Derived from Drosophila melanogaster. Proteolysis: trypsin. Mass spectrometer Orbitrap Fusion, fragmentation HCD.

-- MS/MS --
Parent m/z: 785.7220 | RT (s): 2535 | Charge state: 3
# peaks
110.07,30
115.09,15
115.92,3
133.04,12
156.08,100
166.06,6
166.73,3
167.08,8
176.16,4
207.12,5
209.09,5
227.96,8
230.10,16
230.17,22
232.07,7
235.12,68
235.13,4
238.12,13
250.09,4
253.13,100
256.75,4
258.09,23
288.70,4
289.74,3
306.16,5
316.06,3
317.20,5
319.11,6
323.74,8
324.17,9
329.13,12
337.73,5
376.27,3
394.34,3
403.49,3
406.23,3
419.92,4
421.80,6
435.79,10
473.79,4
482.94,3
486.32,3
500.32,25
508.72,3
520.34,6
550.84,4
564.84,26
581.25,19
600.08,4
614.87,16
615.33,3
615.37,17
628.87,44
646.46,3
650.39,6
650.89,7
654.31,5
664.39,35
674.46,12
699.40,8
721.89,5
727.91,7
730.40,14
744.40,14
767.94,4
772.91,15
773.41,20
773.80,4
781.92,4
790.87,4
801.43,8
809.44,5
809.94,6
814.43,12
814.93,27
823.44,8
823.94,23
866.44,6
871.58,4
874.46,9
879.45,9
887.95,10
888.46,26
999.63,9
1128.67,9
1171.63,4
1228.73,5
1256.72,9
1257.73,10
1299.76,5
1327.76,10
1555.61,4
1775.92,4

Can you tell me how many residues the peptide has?
Its length is 17 residues.

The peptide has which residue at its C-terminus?
H = histidine.

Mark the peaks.
- y1, 156.08
- y2, 253.13
- y3, 324.17
- y5, 581.25
- b1, 317.20
- b2, 674.46
- b2++, 337.73
- b4++, 435.79
- b5, 999.63
- b5++, 500.32
- b6, 1128.67
- b6++, 564.84
- b7, 1256.72
- b7++, 628.87
- b8, 1327.76
- b8++, 664.39
- b9++, 744.40
- b10++, 772.91
- b11++, 823.44
- b12++, 887.95
- y2-H2O, 235.12
- y3-H2O, 306.16
- b11-H2O++, 814.43
- b12-NH3++, 879.45
- a2, 646.46
- a7, 1228.73
- a8, 1299.76
- internal PC[Carbamidomethyl]-CO, 230.10
- internal AC[Carbamidomethyl], 232.07
- internal PC[Carbamidomethyl], 258.09
- internal C[Carbamidomethyl]GT, 319.11
- internal PC[Carbamidomethyl]A, 329.13
- internal PVEEQA, 654.31
- H immonium, 110.07
- C(cam) immonium, 133.04
- whole tag, 230.17
- b10++ isotope, 773.41
- b7 isotope, 1257.73

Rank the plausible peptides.
[TMT6plex]-SK[TMT6plex]PVEEQAC[Carbamidomethyl]GTEPC[Carbamidomethyl]APH - 0.99

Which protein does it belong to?
Papilin (Ppn, Q868Z9), residues 383 to 399; it is shared, with other genes numbering 1.

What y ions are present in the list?
y1, y2, y3 and y5.